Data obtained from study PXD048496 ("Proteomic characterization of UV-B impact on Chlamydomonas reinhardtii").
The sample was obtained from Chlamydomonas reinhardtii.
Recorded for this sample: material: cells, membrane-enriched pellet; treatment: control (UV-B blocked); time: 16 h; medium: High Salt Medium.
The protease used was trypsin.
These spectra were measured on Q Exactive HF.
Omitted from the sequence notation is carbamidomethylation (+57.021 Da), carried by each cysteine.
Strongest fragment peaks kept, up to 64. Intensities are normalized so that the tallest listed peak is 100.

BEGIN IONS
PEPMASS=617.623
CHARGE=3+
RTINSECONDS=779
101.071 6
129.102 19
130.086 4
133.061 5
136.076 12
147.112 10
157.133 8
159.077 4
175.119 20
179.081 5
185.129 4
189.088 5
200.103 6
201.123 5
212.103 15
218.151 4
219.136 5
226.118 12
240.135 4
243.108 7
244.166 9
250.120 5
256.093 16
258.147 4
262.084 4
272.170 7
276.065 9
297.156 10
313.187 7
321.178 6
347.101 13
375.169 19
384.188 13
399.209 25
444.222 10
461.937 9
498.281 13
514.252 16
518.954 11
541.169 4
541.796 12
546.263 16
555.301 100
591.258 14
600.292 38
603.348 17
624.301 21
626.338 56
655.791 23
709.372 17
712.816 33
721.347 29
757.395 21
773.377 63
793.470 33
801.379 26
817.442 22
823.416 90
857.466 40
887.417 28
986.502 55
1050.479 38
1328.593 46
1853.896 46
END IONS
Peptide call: LAQNPNYYNM(ox)AGVSHR
Estimated confidence: firm
Chemical formula: C79H119N25O25S
Calculated monoisotopic mass: 1849.8530 Da
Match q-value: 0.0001
Organism: Chlamydomonas reinhardtii
Residues whose order the peaks leave open: L1-A2, P5-Y7, S14-H15
Fragment assignments:
ion	m/z
y1	175.12
y3	399.21
y4	498.28
y5	555.30
y6	626.34
y7	773.38
y8	887.42
y9	1050.48
y12^2+	712.82
b2	185.13
b3	313.19
y7-CH4SO	709.37
y8-CH4SO	823.42
y11-NH3^2+	655.79
a2	157.13
PNY internal	375.17
Imm-Q	101.07
Imm-Y	136.08